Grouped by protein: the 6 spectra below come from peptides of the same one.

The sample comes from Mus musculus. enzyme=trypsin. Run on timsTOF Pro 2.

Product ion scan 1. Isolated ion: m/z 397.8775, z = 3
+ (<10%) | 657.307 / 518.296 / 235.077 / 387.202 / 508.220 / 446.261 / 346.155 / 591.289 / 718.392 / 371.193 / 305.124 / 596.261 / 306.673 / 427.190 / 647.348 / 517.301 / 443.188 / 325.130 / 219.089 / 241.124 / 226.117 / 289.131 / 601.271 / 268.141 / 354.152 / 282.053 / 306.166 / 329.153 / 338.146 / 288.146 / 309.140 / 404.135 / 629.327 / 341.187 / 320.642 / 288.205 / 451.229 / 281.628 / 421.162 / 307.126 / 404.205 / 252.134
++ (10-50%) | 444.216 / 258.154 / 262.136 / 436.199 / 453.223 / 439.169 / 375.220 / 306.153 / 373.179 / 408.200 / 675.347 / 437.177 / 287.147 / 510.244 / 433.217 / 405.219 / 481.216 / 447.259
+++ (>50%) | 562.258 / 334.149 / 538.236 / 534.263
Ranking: {"FREELAALDK": 0.90}
Peaks accounted for:
y2 262.14
y3 375.22
y4 446.26
y5 517.30
b3 433.22
b4 562.26
b4++ 281.63
b5 675.35
b2-NH3 287.15
a3 405.22
a4 534.26
a5 647.35
int(AALD) 371.19

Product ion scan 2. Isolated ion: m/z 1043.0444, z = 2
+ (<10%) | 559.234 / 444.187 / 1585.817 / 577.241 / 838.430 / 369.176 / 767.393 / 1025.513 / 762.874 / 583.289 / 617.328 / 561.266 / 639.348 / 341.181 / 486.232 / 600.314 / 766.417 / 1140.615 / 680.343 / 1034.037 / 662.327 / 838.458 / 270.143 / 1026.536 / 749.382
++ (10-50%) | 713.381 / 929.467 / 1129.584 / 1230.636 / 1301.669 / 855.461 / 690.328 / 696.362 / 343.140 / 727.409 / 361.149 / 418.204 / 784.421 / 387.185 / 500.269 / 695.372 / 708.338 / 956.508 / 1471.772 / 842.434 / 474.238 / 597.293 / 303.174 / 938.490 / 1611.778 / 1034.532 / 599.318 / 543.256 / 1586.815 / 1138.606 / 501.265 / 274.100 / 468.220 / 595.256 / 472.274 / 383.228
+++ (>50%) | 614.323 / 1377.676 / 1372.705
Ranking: {"DGTILNVAATSISDLPVDQR": 0.99}
Peaks accounted for:
y2 303.17
y3 418.20
y6 727.41
y7 842.43
y8 929.47
y10 1129.58
y11 1230.64
y12 1301.67
y13 1372.71
y15 1585.82
b3 274.10
b4 387.19
b5 500.27
b6 614.32
b7 713.38
b8 784.42
b9 855.46
b10 956.51
b15 1471.77
b4-H2O 369.18
b6-NH3 597.29
b7-H2O 695.37
b7-NH3 696.36
b8-H2O 766.42
b8-NH3 767.39
b9-NH3 838.43
b10-H2O 938.49
b11-H2O 1025.51
b12-H2O 1138.61
a5 472.27
p-H2O++ 1034.04
p-NH3++ 1034.53
y15 13C 1586.82
Probably mixed in: VTC[Carbamidomethyl]ISFPTTEDC[Carbamidomethyl]IVAIMK [z=2] - b4 474.24, b5 561.27, b6 708.34, y12 1377.68, y14 1611.78

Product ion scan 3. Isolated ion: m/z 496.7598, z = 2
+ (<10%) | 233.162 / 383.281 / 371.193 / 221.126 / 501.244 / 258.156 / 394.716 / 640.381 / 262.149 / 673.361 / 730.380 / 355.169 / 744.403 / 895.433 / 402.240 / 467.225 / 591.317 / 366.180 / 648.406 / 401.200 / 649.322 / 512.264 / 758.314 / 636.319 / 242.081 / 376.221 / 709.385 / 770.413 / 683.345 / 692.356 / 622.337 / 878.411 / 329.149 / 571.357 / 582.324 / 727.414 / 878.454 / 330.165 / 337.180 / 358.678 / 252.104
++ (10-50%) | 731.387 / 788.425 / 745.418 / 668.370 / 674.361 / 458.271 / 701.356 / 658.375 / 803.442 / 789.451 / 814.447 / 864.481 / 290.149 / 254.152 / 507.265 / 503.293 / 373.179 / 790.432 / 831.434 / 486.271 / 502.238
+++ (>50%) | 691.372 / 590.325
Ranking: {"GFPTSLQSR": 0.99}
Peaks accounted for:
y2 262.15
y4 503.29
y5 590.33
y6 691.37
y7 788.43
y7++ 394.72
y3-NH3 373.18
y4-NH3 486.27
y6-H2O 673.36
y7-H2O 770.41

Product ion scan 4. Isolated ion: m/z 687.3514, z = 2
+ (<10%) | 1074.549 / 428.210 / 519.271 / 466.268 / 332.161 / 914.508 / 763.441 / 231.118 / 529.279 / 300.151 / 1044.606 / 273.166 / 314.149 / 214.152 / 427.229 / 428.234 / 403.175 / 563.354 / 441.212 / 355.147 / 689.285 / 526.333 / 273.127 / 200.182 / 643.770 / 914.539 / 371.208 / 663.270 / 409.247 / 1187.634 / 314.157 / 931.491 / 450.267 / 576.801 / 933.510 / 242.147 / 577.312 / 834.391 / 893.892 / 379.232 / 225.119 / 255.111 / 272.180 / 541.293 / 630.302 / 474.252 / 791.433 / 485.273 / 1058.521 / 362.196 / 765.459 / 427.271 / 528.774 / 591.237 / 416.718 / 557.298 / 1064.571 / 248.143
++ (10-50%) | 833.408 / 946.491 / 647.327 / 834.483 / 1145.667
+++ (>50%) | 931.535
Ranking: {"DALQLWQVMNR": 0.99}
Peaks accounted for:
y4 519.27
y5 647.33
y6 833.41
y7 946.49
y8 1074.55
y9 1187.63
b3 300.15
b4 428.21
b5 541.29
y3-NH3 403.18
y5-NH3 630.30

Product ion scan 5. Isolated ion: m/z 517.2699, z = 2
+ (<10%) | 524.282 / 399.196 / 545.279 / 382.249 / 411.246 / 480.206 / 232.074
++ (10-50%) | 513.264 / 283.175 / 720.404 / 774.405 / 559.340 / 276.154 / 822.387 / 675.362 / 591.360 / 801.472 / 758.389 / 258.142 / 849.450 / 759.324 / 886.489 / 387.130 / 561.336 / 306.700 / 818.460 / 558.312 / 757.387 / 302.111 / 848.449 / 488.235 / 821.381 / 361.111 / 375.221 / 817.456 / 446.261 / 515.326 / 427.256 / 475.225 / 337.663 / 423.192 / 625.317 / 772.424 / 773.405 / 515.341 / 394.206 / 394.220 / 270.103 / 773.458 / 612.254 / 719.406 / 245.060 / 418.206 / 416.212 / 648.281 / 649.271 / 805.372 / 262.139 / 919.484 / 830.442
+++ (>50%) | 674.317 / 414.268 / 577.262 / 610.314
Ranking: {"LVFPPGM[Oxidation]EK": 0.99}
Peaks accounted for:
y2 276.15
y3 423.19
y4 480.21
y5 577.26
y6 674.32
y6++ 337.66
y7 821.38
b7 758.39
y2-H2O 258.14
y4-CH4SO 416.21
y5-CH4SO 513.26
y6-CH4SO 610.31
y7-CH4SO 757.39

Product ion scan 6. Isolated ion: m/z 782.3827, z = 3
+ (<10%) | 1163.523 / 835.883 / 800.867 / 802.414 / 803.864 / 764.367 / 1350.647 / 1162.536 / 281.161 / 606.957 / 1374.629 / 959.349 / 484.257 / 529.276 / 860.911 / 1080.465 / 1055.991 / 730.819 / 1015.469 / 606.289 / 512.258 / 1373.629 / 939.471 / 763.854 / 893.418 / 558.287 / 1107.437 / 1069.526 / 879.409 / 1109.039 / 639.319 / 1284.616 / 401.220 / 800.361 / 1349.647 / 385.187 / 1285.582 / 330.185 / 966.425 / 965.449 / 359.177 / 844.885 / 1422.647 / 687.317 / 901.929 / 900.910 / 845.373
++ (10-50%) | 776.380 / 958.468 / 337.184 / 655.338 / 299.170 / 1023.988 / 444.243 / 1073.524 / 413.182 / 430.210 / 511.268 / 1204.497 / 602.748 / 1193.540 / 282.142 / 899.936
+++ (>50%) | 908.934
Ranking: {"QAVMVPLGQHSEEHFPNPEAK": 0.99}
Peaks accounted for:
y4 444.24
y5 558.29
y6 655.34
y7 802.41
y8 939.47
y14++ 803.86
y16++ 908.93
y17++ 958.47
y18++ 1023.99
y19++ 1073.52
y20++ 1109.04
b3 299.17
b4 430.21
b5 529.28
b12++ 639.32
y16-H2O++ 899.94
y18-NH3++ 1015.47
b3-H2O 281.16
b3-NH3 282.14
b4-NH3 413.18
b5-H2O 511.27
b5-NH3 512.26
b14-NH3++ 763.85
b19-NH3++ 1055.99
p-H2O+++ 776.38
int(VMV) 330.19
int(AVMV) 401.22

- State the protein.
  Polyunsaturated fatty acid lipoxygenase ALOX15 (Alox15, P39654).

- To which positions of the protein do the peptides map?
  DGTILNVAATSISDLPVDQR (147-166), LVFPPGMEK (252-260), DALQLWQVMNR (464-474), GFPTSLQSR (515-523), QAVMVPLGQHSEEHFPNPEAK (601-621), FREELAALDK (627-636).

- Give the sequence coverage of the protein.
  80 of the 663 residues, or 12%.